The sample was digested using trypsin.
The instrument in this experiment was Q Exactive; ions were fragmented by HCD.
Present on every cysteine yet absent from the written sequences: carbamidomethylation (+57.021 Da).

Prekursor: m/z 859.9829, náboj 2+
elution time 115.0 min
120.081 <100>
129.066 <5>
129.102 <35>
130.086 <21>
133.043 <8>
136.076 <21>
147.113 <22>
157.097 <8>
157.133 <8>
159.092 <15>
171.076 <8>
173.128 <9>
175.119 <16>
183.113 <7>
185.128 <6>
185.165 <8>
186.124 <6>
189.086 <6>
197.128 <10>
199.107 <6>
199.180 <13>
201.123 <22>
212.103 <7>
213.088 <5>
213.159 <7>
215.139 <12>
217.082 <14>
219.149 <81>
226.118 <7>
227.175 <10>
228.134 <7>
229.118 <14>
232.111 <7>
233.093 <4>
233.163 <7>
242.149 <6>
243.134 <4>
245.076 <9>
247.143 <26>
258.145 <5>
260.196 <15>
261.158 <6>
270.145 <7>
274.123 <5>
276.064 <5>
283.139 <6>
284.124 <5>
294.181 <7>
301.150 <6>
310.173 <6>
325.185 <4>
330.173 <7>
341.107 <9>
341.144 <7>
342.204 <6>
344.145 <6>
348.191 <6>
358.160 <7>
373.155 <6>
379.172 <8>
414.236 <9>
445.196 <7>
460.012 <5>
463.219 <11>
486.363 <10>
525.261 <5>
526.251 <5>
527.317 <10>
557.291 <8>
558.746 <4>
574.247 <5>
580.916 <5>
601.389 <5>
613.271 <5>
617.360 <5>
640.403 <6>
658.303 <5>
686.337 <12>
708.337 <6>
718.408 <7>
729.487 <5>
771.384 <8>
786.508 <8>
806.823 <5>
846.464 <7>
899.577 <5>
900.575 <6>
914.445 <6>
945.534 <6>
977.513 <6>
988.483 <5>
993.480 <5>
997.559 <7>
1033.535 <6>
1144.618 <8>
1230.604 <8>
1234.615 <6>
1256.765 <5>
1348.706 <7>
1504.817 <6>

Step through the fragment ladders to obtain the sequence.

The 2+ precursor ion, m/z 859.9829, has neutral mass 1717.951 Da.

y ladder, starting at 19.018 for water plus a proton, read from the C-terminus:
y1 147.113: +128.095 = K
y2 260.196: +113.083 = L/I
y4 486.363: +226.167 = maybe L/I + L/I
y5 601.389: +115.026 = D
y6 729.487: +128.098 = K
y7 786.508: +57.021 = G
Difference between MH+ and the last y ion: 932.45 = an open gap

b ladder, starting at 1.007 for a proton, read from the N-terminus:
b2 247.143: +246.136 = perhaps F + V (order unknown)
b3 348.191: +101.048 = T
b4 463.219: +115.028 = D

b 463.219 plus y 786.508 differs from the neutral mass plus two protons by 470.24 = an open gap

That gives (246.136 Da)TD(470.24 Da)GKD(226.167 Da)LK; these steps do not settle the rest. Any L could be I.

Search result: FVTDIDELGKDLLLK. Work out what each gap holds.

Gap 246.136 -> FV (246.137)
Gap 470.24 -> IDEL (470.238)
Gap 226.167 -> LL (226.168)
Its calculated mass is 1717.950 Da, and the precursor gives 1717.951.

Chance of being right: 0.99
Interpreted peaks: F immonium = 120.081, y1-H2O = 129.102, y1-NH3 = 130.086, y1 = 147.113, a2 = 219.149, b2 = 247.143, y2 = 260.196, int(GKD) = 301.150, int(DLL) = 342.204, int(DID) = 344.145, b3 = 348.191, int(IDE) = 358.160, int(LGKD) = 414.236, b4 = 463.219, y4 = 486.363, y5 = 601.389, y6 = 729.487, y7 = 786.508